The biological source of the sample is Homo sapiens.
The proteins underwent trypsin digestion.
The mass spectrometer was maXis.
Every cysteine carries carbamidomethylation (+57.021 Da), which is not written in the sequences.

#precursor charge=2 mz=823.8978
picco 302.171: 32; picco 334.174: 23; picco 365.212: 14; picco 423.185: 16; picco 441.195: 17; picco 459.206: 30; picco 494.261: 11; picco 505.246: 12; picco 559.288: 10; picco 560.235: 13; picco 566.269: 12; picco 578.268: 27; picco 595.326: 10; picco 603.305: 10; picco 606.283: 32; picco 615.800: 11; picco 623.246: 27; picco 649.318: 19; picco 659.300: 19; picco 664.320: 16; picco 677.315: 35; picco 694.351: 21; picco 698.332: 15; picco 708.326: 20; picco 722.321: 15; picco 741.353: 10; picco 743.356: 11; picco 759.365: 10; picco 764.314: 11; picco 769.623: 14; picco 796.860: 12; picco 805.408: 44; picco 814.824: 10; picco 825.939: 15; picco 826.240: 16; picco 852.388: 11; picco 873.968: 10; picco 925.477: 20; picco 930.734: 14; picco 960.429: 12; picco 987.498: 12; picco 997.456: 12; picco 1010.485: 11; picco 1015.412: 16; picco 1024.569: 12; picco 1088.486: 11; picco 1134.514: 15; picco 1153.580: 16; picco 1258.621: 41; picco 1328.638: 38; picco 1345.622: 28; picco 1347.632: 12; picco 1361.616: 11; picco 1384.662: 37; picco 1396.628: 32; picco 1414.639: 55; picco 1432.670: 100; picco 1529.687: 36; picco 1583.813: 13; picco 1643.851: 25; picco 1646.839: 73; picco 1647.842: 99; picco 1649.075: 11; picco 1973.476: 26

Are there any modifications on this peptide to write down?
No modifications to list.

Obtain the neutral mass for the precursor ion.
1645.781 Da, from (m/z − 1.00728) × 2.

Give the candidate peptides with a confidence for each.
VYACEVTHQGLSSPV
How sure: high

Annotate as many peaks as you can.
302.17 is y3+, 334.17 is b3+, 623.25 is b5+, 664.32 is b12-H2O++, 708.33 is b13-NH3++, 722.32 is b6+, 925.48 is y9+, 960.43 is b8+, 1088.49 is b9+, 1153.58 is y11+, 1345.62 is b12+, 1384.66 is y13+, 1414.64 is b13-H2O+, 1432.67 is b13+, 1529.69 is b14+

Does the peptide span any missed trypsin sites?
The peptide contains none.